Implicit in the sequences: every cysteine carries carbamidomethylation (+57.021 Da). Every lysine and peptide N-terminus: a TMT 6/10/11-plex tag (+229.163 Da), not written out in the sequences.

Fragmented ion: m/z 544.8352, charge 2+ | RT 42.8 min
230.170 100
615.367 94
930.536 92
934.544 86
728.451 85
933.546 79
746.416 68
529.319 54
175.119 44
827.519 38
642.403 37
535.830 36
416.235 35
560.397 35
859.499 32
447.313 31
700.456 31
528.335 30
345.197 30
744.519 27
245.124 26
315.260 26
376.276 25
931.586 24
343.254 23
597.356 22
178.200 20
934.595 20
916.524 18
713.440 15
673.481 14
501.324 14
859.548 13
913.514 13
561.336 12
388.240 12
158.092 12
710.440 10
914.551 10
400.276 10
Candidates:
- LGQSLVSR (very strong)
Modifications: only the fixed ones
Elemental formula: C44[13C]4H86N13[15N]O14
Calculated mass: 1087.6552 Da
Precursor mass error: +0.6 ppm
Share of listed intensity explained: 50%
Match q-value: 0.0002
Species: Mus musculus
Stretches of unproven order: none
Identified fragments:
230.170 100 = whole tag
615.367 94 = b4
930.536 92 = ?
934.544 86 = ?
728.451 85 = b5
933.546 79 = ?
746.416 68 = y7
529.319 54 = ?
175.119 44 = y1
827.519 38 = b6
642.403 37 = ?
535.830 36 = parent-H2O++
416.235 35 = ?
560.397 35 = ?
859.499 32 = ?
447.313 31 = ?
700.456 31 = a5
528.335 30 = b3
345.197 30 = y6++
744.519 27 = ?
245.124 26 = y2-NH3
315.260 26 = a1
376.276 25 = ?
931.586 24 = ?
343.254 23 = b1
597.356 22 = b4-H2O
178.200 20 = ?
934.595 20 = ?
916.524 18 = ?
713.440 15 = ?
673.481 14 = ?
501.324 14 = ?
859.548 13 = ?
913.514 13 = ?
561.336 12 = y5
388.240 12 = ?
158.092 12 = y1-NH3
710.440 10 = b5-H2O
914.551 10 = b7
400.276 10 = b2

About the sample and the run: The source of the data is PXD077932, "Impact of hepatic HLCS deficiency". The material is from Mus musculus. The sample: run type: fraction series; material: liver; genotype: Hlcs floxed; time: 24 h fasted; tmt mix: eGFP-injected control and iCre-injected Hlcs liver knockout; fraction: 5. Enzyme: trypsin. How were the spectra acquired? On Orbitrap Fusion Lumos, using HCD.